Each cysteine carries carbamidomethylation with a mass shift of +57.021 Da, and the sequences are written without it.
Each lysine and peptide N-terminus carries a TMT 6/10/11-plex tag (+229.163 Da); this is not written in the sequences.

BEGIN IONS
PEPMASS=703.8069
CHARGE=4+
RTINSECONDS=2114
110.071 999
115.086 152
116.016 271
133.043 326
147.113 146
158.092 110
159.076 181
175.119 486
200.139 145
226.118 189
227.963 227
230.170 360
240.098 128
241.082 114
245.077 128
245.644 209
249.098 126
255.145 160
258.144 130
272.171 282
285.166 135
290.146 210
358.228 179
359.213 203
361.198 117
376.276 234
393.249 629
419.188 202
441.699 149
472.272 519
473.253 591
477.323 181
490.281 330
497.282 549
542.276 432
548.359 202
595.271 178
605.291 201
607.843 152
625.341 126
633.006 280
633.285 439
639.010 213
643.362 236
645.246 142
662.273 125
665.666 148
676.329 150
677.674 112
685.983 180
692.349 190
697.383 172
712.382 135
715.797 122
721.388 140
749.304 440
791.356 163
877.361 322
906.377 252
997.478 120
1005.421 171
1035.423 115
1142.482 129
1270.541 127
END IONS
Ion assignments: 175.119 is y1 +R; 290.146 is y2 +D; 419.188 is y3 +E; 662.273 is y5 +QD; 749.304 is y6 +S; 877.361 is y7 +Q; 1005.421 is y8 +Q; 1142.482 is y9 +H; 1270.541 is y10 +Q; 359.213 is b1 +E; 473.253 is b2 +N; 633.285 is b3 +C; 791.356 is b5 +AS; 906.377 is b6 +N[+0.9840]; 1035.423 is b7 +E; 158.092 is y1-17; 645.246 is y5-17; 605.291 is a3; 110.071 is Imm-H; 133.043 is Imm-C(cam); 230.170 is intact tag
Hits:
* ENCASN[+0.9840]EQEHLQHQQSQDEDR, 98%
Precursor mass error: +1.1 ppm
Intensity explained: 41%
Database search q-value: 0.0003
Measured neutral mass: 2811.198 Da
Stretches of unproven order: A4-S5, Q8-L11, Q17-D18

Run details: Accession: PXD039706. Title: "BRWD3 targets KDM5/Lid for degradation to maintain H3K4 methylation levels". The material is from Drosophila melanogaster. Sample details: material: embryos; time: 18-24 h after egg laying; extract: anti-HA immunoprecipitation; mixed conditions: BRWD3-HA IP and Oregon-R control IP, 3 replicates each. The peptides come from proteins digested with trypsin. Which instrument and fragmentation? Orbitrap Fusion and HCD.